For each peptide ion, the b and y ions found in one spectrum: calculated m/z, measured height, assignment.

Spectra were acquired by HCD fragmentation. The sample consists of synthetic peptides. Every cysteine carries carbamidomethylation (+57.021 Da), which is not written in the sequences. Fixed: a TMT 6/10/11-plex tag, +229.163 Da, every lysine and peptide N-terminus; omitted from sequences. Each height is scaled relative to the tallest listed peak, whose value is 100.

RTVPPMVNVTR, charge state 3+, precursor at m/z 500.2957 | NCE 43
175.119 100 y1
193.639 22 b1++
244.163 39 b2++
276.167 12 y2
293.697 19 b3++
342.224 84 b4++
375.235 11 y3
386.271 11 b1
390.750 65 b5++
408.723 8 y7++
456.270 38 b6++
457.250 10 y8++
487.319 10 b2
489.278 36 y4
505.805 18 b7++
562.826 24 b8++
586.387 13 b3
588.346 43 y5
719.387 28 y6
816.440 48 y7
911.533 8 b6
913.492 15 y8
1012.561 3 y9
1124.645 2 b8

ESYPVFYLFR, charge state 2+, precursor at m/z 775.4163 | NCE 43
175.119 76 y1
322.187 16 y2
359.213 54 b1
435.271 11 y3
446.245 60 b2
598.335 8 y4
609.308 100 b3
706.361 14 b4
745.403 10 y5
805.429 62 b5
844.472 4 y6
941.524 22 y7
952.498 31 b6
1104.588 5 y8
1115.561 6 b7
1191.620 14 y9
1228.645 1 b8
1375.714 2 b9

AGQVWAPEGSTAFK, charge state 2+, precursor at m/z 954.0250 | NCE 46
301.207 23 b1
358.229 36 b2
376.276 18 y1
486.287 100 b3
523.344 10 y2
585.356 32 b4
594.381 5 y3
695.429 2 y4
771.435 8 b5
782.461 1 y5
839.482 2 y6
842.472 3 b6
1065.578 2 y8

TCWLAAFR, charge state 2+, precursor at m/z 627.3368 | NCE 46
175.119 100 y1
322.187 13 y2
331.218 31 b1
393.224 10 y3
464.262 23 y4
491.249 95 b2
577.346 12 y5
677.328 76 b3
763.425 15 y6
790.412 45 b4
861.449 24 b5
923.456 8 y7
932.486 3 b6